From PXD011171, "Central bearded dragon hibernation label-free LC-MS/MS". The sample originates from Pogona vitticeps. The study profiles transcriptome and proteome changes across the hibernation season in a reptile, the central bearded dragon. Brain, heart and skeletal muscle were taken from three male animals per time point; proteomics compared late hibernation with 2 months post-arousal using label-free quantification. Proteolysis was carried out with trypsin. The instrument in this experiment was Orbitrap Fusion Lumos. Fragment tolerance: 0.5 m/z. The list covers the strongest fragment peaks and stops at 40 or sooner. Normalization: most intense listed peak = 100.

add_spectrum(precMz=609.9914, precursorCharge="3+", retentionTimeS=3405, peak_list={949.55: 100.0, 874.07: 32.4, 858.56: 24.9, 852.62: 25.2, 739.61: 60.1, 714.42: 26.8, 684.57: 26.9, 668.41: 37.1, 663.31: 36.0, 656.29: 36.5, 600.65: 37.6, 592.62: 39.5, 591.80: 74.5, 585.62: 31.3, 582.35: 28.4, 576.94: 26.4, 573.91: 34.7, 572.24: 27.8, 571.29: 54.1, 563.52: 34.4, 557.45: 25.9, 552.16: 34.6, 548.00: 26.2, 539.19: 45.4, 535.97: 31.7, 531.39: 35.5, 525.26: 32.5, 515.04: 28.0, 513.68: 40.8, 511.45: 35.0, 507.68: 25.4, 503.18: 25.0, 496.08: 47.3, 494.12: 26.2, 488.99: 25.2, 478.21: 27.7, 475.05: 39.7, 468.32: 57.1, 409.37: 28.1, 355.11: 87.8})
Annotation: y4 = 468.32; y6 +EA = 668.41; y8 +LA = 852.62; y9 +P = 949.55; y12^2 +NTF = 656.29; b9^2 = 488.99; b7-H2O = 714.42
First choice: SQSLTNTFPLAEAPVPR
P(correct): 90%
Precursor mass error: -0.2 ppm | Backbone bonds with an ion: 5 of 16 | Organism: Pogona vitticeps